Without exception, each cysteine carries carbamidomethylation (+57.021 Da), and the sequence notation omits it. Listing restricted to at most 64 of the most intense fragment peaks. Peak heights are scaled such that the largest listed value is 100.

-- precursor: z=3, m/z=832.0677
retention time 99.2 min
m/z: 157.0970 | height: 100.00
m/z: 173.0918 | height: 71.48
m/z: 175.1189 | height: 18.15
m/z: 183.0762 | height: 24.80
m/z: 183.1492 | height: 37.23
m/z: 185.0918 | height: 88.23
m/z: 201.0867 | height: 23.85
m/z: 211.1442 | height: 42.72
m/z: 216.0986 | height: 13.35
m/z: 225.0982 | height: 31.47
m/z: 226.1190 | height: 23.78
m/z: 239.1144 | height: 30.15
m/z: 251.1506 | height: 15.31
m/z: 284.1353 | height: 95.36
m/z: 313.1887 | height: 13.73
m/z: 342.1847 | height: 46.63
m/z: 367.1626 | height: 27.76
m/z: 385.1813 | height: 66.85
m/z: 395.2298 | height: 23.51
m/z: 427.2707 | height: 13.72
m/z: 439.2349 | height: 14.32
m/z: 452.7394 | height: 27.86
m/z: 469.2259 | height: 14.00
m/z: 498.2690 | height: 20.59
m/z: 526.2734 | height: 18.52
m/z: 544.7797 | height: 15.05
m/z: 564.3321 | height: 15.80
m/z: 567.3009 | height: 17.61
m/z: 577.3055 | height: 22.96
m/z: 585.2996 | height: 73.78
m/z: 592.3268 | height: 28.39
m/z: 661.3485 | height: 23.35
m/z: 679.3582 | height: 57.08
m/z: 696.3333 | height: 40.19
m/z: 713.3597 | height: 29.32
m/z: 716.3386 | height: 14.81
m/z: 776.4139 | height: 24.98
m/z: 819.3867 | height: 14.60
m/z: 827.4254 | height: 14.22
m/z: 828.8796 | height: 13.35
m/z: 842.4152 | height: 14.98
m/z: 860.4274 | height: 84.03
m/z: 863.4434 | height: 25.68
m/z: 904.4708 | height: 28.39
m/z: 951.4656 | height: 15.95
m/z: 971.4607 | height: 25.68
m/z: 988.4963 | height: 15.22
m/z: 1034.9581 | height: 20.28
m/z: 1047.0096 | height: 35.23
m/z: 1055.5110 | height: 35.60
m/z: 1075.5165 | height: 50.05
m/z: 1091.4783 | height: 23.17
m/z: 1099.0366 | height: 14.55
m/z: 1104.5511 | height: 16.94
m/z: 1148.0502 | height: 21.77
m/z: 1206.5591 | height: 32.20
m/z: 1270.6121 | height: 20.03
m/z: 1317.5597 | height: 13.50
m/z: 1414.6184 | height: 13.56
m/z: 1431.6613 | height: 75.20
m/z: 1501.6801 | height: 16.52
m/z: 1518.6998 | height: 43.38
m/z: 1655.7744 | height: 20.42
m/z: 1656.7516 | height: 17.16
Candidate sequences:
#1 EAPSPLMIHSPQMSQFQSLTHQ: very strong, 99%
Modified residues: none
Formula: C108H168N30O34S2
Theoretical neutral mass: 2493.1781 Da
Precursor mass error: +1.3 ppm
Matched intensity: 77%
Bonds covered: 14 of 21
Cleavage: one end was not made by the enzyme
Peak identities: 157.0970 int(PS-CO), 284.1353 y2, 185.0918 int(PS), 860.4274 y7, 1431.6613 y12, 585.2996 y5, 173.0918 a2, 385.1813 y3, 679.3582 int(PLMIHS), 1075.5165 y9, 342.1847 int(PLM), 1518.6998 y13, 211.1442 int(PL), 696.3333 y6-NH3, 183.1492 int(PL-CO), 1055.5110 b19++, 1206.5591 y10, 225.0982 int(HS), 239.1144 int(TH), 713.3597 y6, 592.3268 int(PLMIH), 367.1626 b4-H2O, 971.4607 y8-NH3, 183.0762 b2-H2O, 201.0867 b2, 226.1190 int(PQ), 395.2298 int(PSPL), 577.3055 b6-H2O, 498.2690 y4, 1655.7744 y14, 526.2734 int(PSPLM), 1501.6801 y13-NH3, 251.1506 int(IH), 988.4963 y8, 842.4152 y7-H2O, 716.3386 y12++, 819.3867 y14-H2O++, 1099.0366 y19++, 469.2259 int(MIHS), 216.0986 int(SQ)

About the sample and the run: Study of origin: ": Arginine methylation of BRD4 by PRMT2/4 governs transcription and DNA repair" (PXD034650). Derived from Homo sapiens. Recorded for this sample: strain: HEK293T; material: Myc-BRD4 immunoprecipitate gel band; genotype: overexpression of Myc-BRD4. Cleavage enzyme: trypsin. Mass spectrometer Orbitrap Fusion Lumos, fragmentation HCD.